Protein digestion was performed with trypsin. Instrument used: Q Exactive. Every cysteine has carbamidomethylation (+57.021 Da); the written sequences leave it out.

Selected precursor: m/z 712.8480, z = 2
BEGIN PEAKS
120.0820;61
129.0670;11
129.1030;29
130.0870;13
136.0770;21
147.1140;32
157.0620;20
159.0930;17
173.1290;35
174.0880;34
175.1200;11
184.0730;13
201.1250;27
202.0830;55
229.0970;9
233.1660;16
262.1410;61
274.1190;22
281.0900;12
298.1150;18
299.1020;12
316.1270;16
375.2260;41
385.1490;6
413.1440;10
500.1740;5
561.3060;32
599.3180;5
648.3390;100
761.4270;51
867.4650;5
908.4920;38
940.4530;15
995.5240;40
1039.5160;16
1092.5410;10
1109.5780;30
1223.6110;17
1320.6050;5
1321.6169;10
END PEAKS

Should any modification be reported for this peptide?
No reportable modification.

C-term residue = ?
K, lysine.

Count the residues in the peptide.
It contains 12 residues.

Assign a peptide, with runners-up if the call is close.
NSNNSFISWIDK
Assignment confidence: confident, 99%

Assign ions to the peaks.
ion	m/z
Imm-F	120.0820
y1-H2O+	129.1030
y1-NH3+	130.0870
y1+	147.1140
Imm-W	159.0930
int IS-CO	173.1290
a2+	174.0880
b2-H2O+	184.0730
int IS	201.1250
b2+	202.0830
y2+	262.1410
int SW	274.1190
b3-H2O+	298.1150
b3-NH3+	299.1020
b3+	316.1270
y3+	375.2260
b4-NH3+	413.1440
b5-NH3+	500.1740
y4+	561.3060
y5+	648.3390
y6+	761.4270
y7+	908.4920
y8+	995.5240
y9-NH3+	1092.5410
y9+	1109.5780
y10+	1223.6110